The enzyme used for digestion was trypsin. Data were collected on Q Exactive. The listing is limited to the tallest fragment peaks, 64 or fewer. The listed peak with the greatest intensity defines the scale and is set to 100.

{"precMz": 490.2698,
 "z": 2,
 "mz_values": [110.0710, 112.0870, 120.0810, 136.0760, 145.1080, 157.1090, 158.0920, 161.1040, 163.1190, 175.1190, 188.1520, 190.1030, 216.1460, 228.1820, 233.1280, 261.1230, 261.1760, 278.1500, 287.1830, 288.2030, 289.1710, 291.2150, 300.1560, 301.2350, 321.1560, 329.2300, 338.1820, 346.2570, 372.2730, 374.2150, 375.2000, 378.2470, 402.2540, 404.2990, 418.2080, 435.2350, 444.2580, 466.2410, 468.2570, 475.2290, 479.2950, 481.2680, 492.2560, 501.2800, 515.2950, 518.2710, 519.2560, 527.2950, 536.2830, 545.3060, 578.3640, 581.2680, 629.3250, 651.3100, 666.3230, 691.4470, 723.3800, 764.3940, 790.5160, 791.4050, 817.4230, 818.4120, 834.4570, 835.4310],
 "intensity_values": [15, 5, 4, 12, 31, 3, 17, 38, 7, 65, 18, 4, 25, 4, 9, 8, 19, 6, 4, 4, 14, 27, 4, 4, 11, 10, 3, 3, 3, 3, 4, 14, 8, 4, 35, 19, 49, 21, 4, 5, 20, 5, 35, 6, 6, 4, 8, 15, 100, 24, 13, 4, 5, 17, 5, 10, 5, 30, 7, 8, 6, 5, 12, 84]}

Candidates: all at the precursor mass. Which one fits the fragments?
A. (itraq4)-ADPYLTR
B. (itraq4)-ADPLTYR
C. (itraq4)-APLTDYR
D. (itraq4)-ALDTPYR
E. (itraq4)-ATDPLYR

Choose D, (itraq4)-ALDTPYR. Count the b and y ions that match: 3 for A, 4 for B, 4 for C, 10 for D and 4 for E.

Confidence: near certain, 99%
Ions assigned: [(112.0870, "Imm-R-NH3"), (136.0760, "Imm-Y"), (145.1080, "whole tag"), (157.1090, "y1-H2O"), (158.0920, "y1-NH3"), (175.1190, "y1"), (188.1520, "a1"), (216.1460, "b1"), (233.1280, "int(PY-CO)"), (261.1230, "int(PY)"), (301.2350, "a2"), (321.1560, "y2-NH3"), (329.2300, "b2"), (338.1820, "y2"), (418.2080, "y3-NH3"), (435.2350, "y3"), (444.2580, "b3"), (481.2680, "precursor-H2O^2"), (518.2710, "y4-H2O"), (519.2560, "y4-NH3"), (527.2950, "b4-H2O"), (536.2830, "y4"), (545.3060, "b4"), (651.3100, "y5"), (764.3940, "y6")]